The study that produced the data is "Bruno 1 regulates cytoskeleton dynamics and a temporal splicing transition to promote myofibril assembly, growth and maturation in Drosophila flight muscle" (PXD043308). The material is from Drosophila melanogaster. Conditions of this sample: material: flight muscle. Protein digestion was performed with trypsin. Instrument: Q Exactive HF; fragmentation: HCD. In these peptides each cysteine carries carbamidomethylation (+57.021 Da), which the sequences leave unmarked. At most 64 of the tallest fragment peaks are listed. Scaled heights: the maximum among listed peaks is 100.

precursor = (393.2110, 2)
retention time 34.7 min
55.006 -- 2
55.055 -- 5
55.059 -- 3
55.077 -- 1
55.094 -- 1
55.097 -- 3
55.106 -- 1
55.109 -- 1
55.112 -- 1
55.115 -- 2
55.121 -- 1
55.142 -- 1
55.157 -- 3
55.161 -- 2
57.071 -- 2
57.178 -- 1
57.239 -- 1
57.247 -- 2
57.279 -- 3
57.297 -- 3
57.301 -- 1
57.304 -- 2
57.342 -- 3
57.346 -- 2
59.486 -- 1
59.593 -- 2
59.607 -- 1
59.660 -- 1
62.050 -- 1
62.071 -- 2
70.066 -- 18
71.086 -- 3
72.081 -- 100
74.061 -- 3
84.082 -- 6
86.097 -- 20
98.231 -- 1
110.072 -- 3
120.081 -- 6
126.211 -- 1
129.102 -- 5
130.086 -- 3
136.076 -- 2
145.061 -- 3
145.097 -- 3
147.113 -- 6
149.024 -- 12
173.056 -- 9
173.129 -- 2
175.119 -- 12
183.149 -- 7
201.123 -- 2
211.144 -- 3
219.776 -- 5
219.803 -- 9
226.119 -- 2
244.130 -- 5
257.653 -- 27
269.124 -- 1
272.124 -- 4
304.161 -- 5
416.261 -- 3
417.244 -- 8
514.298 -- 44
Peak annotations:
175.119 → y1 +R
304.161 → y2 +E
417.244 → y3 +I
514.298 → y4 +P
257.653 → y4++
173.056 → b2 +DG
272.124 → b3 +V
145.061 → a2
244.130 → a3
183.149 → int. PI-CO
211.144 → int. PI
70.066 → immonium P
72.081 → immonium V
86.097 → immonium L/I
Best hit: DGVPIER (very high, 98%)
Molecular formula: C33H56N10O12
Mass error: -0.6 ppm
Intensity explained: 67%
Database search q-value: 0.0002
Precursor neutral mass: 784.407 Da